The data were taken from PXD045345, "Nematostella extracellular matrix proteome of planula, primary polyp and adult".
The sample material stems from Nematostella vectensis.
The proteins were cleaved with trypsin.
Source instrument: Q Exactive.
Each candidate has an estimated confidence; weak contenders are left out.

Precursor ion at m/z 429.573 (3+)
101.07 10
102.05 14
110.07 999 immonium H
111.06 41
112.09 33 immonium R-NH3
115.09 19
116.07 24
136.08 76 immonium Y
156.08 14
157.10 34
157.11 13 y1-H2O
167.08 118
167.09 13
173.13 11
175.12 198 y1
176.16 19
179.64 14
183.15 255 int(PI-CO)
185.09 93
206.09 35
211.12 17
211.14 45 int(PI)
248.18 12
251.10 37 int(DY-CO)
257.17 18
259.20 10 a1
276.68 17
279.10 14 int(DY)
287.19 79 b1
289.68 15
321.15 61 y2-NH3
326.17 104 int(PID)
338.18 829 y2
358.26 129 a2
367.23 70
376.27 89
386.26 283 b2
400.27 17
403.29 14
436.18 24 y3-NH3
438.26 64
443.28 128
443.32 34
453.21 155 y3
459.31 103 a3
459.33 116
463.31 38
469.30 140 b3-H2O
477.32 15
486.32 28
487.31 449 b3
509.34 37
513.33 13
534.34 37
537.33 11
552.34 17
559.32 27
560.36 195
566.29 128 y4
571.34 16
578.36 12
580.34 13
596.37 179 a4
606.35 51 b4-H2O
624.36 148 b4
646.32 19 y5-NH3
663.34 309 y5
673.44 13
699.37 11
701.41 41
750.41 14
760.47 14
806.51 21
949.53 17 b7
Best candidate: (tmt)-GVTHPIDYR, very strong
Modifications: a TMT 6/10/11-plex tag on the N-terminus
Formula: C55[13C]4H92N15[15N]O16
Monoisotopic mass: 1285.6982 Da
Backbone bonds with an ion: 8 of 8
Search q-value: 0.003
Measured neutral mass: 1285.697 Da